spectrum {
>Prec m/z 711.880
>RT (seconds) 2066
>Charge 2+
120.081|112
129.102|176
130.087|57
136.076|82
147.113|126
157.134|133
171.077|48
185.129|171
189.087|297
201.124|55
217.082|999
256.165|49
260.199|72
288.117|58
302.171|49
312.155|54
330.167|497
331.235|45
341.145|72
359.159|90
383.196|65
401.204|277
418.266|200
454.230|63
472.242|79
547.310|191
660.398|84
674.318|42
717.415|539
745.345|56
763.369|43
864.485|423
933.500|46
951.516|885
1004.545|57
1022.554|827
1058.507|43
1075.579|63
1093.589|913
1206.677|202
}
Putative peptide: SEIAASFGIESALK
Conf.: 99%
Not ruled out: none close
PTMs: none | Formula: C63H103N15O22 | Calculated monoisotopic mass: 1421.7402 Da | Intensity explained: 94% | Cleavages seen: 12 of 13 | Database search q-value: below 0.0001 | Protein match: aldehyde dehydrogenase (NAD(+)) (Celly_1128, F0RFK8) | Protein positions: 2-15 | Order taken from the database: S1-E2
Interpreted peaks: 120.081: imm F; 129.102: y1-H2O; 130.087: y1-NH3; 147.113: y1; 157.134: int. IA-CO; 185.129: int. IA; 189.087: a2; 217.082: b2; 256.165: int. IAA; 260.199: y2; 288.117: int. ESA; 302.171: a3; 312.155: b3-H2O; 330.167: b3; 331.235: y3; 383.196: b4-H2O; 401.204: b4; 418.266: y4; 454.230: b5-H2O; 472.242: b5; 547.310: y5; 660.398: y6; 717.415: y7; 763.369: b8; 864.485: y8; 933.500: y9-H2O; 951.516: y9; 1004.545: y10-H2O; 1022.554: y10; 1075.579: y11-H2O; 1093.589: y11; 1206.677: y12

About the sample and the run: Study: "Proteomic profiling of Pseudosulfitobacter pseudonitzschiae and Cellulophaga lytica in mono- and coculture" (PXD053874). The study covers Cellulophaga lytica and Pseudosulfitobacter pseudonitzschiae. Sample details: material: cells from agar colonies; medium: RMAR agar (1.2% agar). The protease here was trypsin. Fragment spectra were generated by HCD and measured on Orbitrap Exploris 480.